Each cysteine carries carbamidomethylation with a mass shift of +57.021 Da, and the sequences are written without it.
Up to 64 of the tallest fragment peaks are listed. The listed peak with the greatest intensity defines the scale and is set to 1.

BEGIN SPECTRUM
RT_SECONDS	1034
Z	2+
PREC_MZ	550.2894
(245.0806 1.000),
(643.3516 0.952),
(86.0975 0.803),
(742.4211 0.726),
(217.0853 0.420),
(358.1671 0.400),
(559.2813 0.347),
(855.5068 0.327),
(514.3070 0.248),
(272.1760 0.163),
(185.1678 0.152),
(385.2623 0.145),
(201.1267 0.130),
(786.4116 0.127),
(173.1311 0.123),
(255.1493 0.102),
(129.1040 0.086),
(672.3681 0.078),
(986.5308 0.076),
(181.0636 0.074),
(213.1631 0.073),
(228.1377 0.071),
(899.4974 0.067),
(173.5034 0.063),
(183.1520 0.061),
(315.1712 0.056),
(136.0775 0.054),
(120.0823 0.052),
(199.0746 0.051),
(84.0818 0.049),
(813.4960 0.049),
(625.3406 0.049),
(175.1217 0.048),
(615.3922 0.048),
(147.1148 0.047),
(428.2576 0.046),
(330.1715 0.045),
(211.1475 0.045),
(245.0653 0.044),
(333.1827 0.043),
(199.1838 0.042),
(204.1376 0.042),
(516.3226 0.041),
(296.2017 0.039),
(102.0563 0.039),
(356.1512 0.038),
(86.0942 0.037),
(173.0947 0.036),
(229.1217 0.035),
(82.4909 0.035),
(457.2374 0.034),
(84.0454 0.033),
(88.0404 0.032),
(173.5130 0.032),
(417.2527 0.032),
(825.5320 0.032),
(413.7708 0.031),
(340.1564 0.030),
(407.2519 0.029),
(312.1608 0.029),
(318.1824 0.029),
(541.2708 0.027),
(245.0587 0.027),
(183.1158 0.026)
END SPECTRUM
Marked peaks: 175.1217 y1 +R, 272.1760 y2 +P, 385.2623 y3 +L, 514.3070 y4 +E, 643.3516 y5 +E, 742.4211 y6 +V, 855.5068 y7 +L, 428.2576 y7^2, 245.0806 b2 +DE, 358.1671 b3 +L, 457.2374 b4 +V, 255.1493 y2-NH3, 625.3406 y5-H2O, 340.1564 b3-H2O, 88.0404 a1, 217.0853 a2, 330.1715 a3, 183.1520 internal LP-CO, 185.1678 internal LV-CO, 211.1475 internal LP, 213.1631 internal LV, 229.1217 internal VE, 84.0454 imm E-H2O, 86.0975 imm L/I, 102.0563 imm E
Top candidate: DELVEELPR
Reliability: 99%
Modifications: none
Precursor mass error: +7.8 ppm
Intensity explained: 72%
Bonds covered: 7 of 8
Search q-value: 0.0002
Source protein: Multifunctional protein URA2 (URA2, P07259)
Residues: 89-97
Precursor neutral mass: 1098.564 Da
Looks chimeric with: LSLNLPEEGK (2+, m/z 550.31): 147.1148 y1, 201.1267 b2, 204.1376 y2, 333.1827 y3, 559.2813 y5, 672.3681 y6, 786.4116 y7, 899.4974 y8, 986.5308 y9

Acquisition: Organism: Saccharomyces cerevisiae. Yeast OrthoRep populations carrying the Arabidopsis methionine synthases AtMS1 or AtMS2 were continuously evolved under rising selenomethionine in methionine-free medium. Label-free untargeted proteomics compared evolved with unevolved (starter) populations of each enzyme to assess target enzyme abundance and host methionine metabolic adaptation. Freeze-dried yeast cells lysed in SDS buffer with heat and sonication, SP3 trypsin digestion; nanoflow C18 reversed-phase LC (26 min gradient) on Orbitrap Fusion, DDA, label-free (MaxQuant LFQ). Experimental condition: method: nano C18 LC, Orbitrap Fusion DDA, label-free. The protease used was trypsin. Fragmented by HCD.